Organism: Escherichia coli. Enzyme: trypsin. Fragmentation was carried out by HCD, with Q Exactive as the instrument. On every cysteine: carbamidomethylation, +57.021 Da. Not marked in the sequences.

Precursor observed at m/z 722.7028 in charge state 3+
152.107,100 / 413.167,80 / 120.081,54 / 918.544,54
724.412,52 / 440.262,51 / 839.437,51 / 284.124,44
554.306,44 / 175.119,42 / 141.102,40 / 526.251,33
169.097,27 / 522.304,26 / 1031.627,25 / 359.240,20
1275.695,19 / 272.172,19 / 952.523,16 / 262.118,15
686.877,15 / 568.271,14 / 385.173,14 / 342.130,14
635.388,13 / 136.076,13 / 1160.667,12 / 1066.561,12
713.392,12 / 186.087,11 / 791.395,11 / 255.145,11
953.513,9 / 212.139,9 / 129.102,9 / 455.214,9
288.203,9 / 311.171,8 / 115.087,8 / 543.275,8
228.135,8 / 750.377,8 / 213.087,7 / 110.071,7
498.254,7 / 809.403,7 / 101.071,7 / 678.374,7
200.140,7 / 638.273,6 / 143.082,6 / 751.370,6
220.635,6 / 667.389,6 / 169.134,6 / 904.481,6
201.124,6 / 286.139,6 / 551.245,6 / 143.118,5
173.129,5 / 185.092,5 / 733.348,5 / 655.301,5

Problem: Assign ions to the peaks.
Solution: imm F = 120.081 | y7 = 724.412 | y4 = 440.262 | y8 = 839.437 | y5 = 554.306 | y1 = 175.119 | y2 = 272.172 | y9 = 952.523 | b5 = 568.271 | y10 = 1066.561 | y2-NH3 = 255.145 | a2 = 115.087 | b7-H2O = 750.377 | imm Q = 101.071 | b6-NH3 = 638.273 | b2 = 143.082 | b7-NH3 = 751.370 | y4^2+ = 220.635 | y6 = 667.389 | int LDG = 286.139 | b5-NH3 = 551.245 | b6 = 655.301

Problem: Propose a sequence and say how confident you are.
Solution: AADNK[+68.0262]SLGQFNLDGINPAPR
Confidence: 99%
Alternative assignments: none